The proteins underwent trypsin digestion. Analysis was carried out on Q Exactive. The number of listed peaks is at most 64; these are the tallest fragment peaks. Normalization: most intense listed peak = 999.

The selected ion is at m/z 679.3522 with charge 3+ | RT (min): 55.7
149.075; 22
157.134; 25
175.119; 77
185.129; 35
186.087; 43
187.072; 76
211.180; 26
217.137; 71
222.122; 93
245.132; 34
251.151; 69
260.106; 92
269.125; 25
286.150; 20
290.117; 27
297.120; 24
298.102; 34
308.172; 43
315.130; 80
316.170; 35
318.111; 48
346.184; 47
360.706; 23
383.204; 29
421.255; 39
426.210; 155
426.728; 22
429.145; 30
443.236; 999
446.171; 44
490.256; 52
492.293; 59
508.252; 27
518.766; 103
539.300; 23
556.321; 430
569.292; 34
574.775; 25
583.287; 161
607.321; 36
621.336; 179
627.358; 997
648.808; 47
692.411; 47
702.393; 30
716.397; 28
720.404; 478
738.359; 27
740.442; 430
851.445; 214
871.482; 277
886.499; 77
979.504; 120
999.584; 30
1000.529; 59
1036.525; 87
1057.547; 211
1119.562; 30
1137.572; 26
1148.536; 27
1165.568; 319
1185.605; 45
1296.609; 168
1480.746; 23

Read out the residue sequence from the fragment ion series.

The neutral mass of the precursor (m/z 679.3522, 3+) is 2035.035 Da.

y ladder, read from the C-terminal end, beginning with water plus a proton (19.018):
y1 175.119: +156.101 = R
y3 346.184: +171.065 = tentatively G + N, order unknown
y4 443.236: +97.052 = P
y5 556.321: +113.085 = L/I
y6 627.358: +71.037 = A
y7 740.442: +113.084 = L/I
y8 871.482: +131.040 = M
y9 1000.529: +129.047 = E
y10 1057.547: +57.018 = G
y11 1185.605: +128.058 = Q
What is left from the last y ion to MH+: 850.44 = an unresolved gap

b ions read from the N-terminal end; the starting point is a proton (1.007):
b2 251.151: +250.144 = tentatively H + L/I, order unknown
b3 308.172: +57.021 = G
b4 421.255: +113.083 = L/I
b5 492.293: +71.038 = A
b6 621.336: +129.043 = E
b7 720.404: +99.068 = V
b8 851.445: +131.041 = M
b9 979.504: +128.059 = Q
b10 1036.525: +57.021 = G
b11 1165.568: +129.043 = E
b12 1296.609: +131.041 = M

Combined: [250.144 Da]GLAEVMQGEMLALP[171.065 Da]R. These steps give only the mass of each gap. Any L could be I.

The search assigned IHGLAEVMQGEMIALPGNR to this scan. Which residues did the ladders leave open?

250.144: IH, 250.143 by calculation
171.065: GN, 171.064 by calculation
Its calculated mass is 2035.034 Da, and the precursor gives 2035.035.

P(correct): 99%
Peak identities:
157.13 internal LA-CO
175.12 y1
185.13 internal LA
186.09 internal QG
187.07 internal GE
217.14 internal MI-CO
222.12 y4++
245.13 internal MI
251.15 b2
260.11 internal MQ
269.13 internal PGN
297.12 internal QGE-H2O
308.17 b3
315.13 internal QGE
316.17 internal MIA
318.11 internal GEM
346.18 y3
360.71 b7++
421.26 b4
443.24 y4
446.17 internal MQGE
490.26 b9++
492.29 b5
518.77 b10++
556.32 y5
574.78 b11-NH3++
583.29 b11++
621.34 b6
627.36 y6
648.81 b12++
692.41 a7
702.39 b7-H2O
720.40 b7
740.44 y7
851.45 b8
871.48 y8
979.50 b9
1000.53 y9
1036.53 b10
1057.55 y10
1137.57 a11
1148.54 b11-NH3
1165.57 b11
1185.61 y11
1296.61 b12